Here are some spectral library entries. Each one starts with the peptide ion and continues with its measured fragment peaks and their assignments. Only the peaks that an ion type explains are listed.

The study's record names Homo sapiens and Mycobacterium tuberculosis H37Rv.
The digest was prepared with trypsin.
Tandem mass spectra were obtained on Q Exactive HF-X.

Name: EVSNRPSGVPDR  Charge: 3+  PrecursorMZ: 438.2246
809.390(20%) <b8-H2O>
727.375(13%) <y7>
630.321(9%) <y6>
592.314(4%) <y11(2+)>
568.284(7%) <b5-H2O>
542.778(100%) <y10(2+)>
533.774(4%) <y10-H2O(2+)>
499.262(15%) <y9(2+)>
442.242(11%) <y8(2+)>
387.198(48%) <y3>
370.174(6%) <y3-NH3>
358.184(8%) <internal SNR>
316.148(4%) <b3>
298.140(10%) <b3-H2O>
290.147(4%) <y2>
211.108(10%) <b2-H2O>
201.123(32%) <a2>
194.103(16%) <y3(2+)>
175.119(52%) <y1>
157.097(4%) <internal GV>
129.102(68%) <internal GV-CO>
102.055(9%) <a1>
How sure: 0.99

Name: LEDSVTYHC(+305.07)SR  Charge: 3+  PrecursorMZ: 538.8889
1071.398(67%) <y6>
970.350(43%) <y5>
807.287(62%) <y4>
751.288(28%) <y10(2+)>
742.283(18%) <y10-H2O(2+)>
686.766(44%) <y9(2+)>
677.762(7%) <y9-H2O(2+)>
670.229(31%) <y3>
629.251(20%) <y8(2+)>
585.735(11%) <y7(2+)>
536.201(34%) <y6(2+)>
485.679(14%) <y5(2+)>
404.146(22%) <y4(2+)>
403.182(10%) <internal DSVT>
332.108(10%) <internal EDS>
314.098(16%) <internal EDS-H2O>
302.134(7%) <internal DSV>
284.124(20%) <internal DSV-H2O>
262.151(12%) <y2>
243.134(32%) <b2>
215.139(100%) <a2>
203.066(15%) <internal DS>
201.123(10%) <internal VT>
187.107(15%) <internal SV>
183.113(7%) <internal VT-H2O>
175.119(15%) <y1>
159.113(28%) <internal SV-CO>
136.076(19%) <Y immonium>
110.071(27%) <H immonium>
102.055(22%) <E immonium>
How sure: 0.90

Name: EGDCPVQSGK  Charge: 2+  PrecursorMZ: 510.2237
890.409(4%) <y9>
833.382(6%) <y8>
718.353(8%) <y7>
615.347(52%) <y6>
518.292(12%) <y5>
484.150(8%) <b5-H2O>
419.224(21%) <y4>
402.198(15%) <y4-NH3>
401.215(9%) <y4-H2O>
387.098(15%) <b4-H2O>
325.188(11%) <internal PVQ>
308.177(34%) <y6(2+)>
291.167(23%) <y3>
284.088(33%) <b3-H2O>
219.044(13%) <internal DC>
204.135(9%) <y2>
197.129(5%) <internal PV>
191.049(5%) <internal DC-CO>
187.108(19%) <y2-NH3>
186.124(11%) <y2-H2O>
169.134(16%) <internal PV-CO>
169.061(12%) <b2-H2O>
159.077(5%) <a2>
147.113(45%) <y1>
130.086(44%) <y1-NH3>
129.102(100%) <y1-H2O>
102.055(19%) <a1>
How sure: 0.99